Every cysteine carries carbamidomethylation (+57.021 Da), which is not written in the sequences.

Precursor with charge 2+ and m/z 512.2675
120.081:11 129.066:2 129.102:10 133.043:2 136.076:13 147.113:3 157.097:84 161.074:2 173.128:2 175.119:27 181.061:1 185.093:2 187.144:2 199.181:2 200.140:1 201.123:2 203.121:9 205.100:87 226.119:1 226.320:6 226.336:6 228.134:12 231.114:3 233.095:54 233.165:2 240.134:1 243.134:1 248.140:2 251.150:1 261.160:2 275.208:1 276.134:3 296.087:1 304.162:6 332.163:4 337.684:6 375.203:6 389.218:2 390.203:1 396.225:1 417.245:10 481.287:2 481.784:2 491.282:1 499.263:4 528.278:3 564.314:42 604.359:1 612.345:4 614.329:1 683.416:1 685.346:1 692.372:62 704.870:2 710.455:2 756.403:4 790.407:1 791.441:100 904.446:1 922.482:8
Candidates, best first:
1) TMVQFLER | secure
Modifications: none
Chemical formula: C45H74N12O13S
Monoisotopic mass: 1022.5219 Da
Precursor error: -1.4 ppm
Bond coverage: 7 of 7
From protein: Oxaloacetate tautomerase Fahd2a, mitochondrial (Fahd2a, B2RYW9)
Protein's organism: Rattus norvegicus
Measured neutral mass: 1022.520 Da
Residues whose order the peaks leave open: none
Peak annotations: 120.081 F immonium, 175.119 y1, 200.140 internal VQ-CO, 203.121 internal MV-CO, 205.100 a2, 228.134 internal VQ, 231.114 internal MV, 233.095 b2, 233.165 internal FL-CO, 243.134 internal LE, 248.140 internal QF-CO, 261.160 internal FL, 276.134 internal QF, 304.162 y2, 332.163 b3, 337.684 y5-H2O++, 375.203 internal VQF, 389.218 internal QFL, 390.203 internal FLE, 396.225 y6++, 417.245 y3, 564.314 y4, 692.372 y5, 791.441 y6, 922.482 y7

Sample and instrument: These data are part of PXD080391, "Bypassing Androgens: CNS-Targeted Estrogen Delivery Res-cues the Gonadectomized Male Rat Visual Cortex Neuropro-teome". The sample material stems from Rattus norvegicus. The study asks how androgen deprivation by orchiectomy changes the visual cortex proteome of male Brown Norway rats. It also tests whether brain-targeted estradiol delivery from DHED prodrug eye drops reverses these changes. The discovery comparison is intact (naive) versus orchiectomized rats, n=5 each; a second set compares orchiectomized rats given DHED or vehicle eye drops for 21 days. Sample conditions: strain: Brown Norway; material: visual cortex; treatment: orchiectomy. Cleaved with trypsin. Run on Orbitrap Exploris 480.